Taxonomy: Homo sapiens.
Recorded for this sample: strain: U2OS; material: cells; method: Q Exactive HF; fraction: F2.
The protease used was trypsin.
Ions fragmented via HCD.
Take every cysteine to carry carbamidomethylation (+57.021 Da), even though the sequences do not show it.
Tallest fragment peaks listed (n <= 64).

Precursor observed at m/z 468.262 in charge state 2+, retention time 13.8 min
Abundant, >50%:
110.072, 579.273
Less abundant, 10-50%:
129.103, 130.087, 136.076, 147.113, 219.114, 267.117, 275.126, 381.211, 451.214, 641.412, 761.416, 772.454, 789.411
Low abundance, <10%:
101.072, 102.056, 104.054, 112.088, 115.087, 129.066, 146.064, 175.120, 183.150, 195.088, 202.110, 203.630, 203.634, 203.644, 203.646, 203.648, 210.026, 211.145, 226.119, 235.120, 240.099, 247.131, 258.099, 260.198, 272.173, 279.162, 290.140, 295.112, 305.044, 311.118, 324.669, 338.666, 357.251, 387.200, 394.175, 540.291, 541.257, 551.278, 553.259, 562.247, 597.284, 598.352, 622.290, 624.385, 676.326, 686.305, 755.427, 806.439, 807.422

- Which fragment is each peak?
  147.113 is y1, 260.198 is y2, 357.251 is y3, 641.412 is y5, 772.454 is y6, 295.112 is b2, 451.214 is b3, 579.273 is b4, 290.140 is b4++, 676.326 is b5, 338.666 is b5++, 789.411 is b6, 129.103 is y1-H2O, 130.087 is y1-NH3, 624.385 is y5-NH3, 755.427 is y6-NH3, 562.247 is b4-NH3, 267.117 is a2, 551.278 is a4, 761.416 is a6, 183.150 is internal-PI-CO, 211.145 is internal-PI, 226.119 is internal-QP, 101.072 is immonium Q, 104.054 is immonium M, 112.088 is immonium R-NH3, 136.076 is immonium Y

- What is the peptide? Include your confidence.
  YMRQPIK (99%)

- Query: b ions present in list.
  b2, b3, b4, b5 and b6.

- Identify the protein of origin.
  Zinc finger protein ZIC 5 (ZIC5, Q96T25), residues 363 to 369; the same sequence is also encoded elsewhere (other genes: 3).

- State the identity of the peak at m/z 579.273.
  The signal at m/z 579.273 is annotated b4: the first 4 residues (YMRQ), charge 1+.

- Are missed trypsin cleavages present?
  1, C-terminal to R3.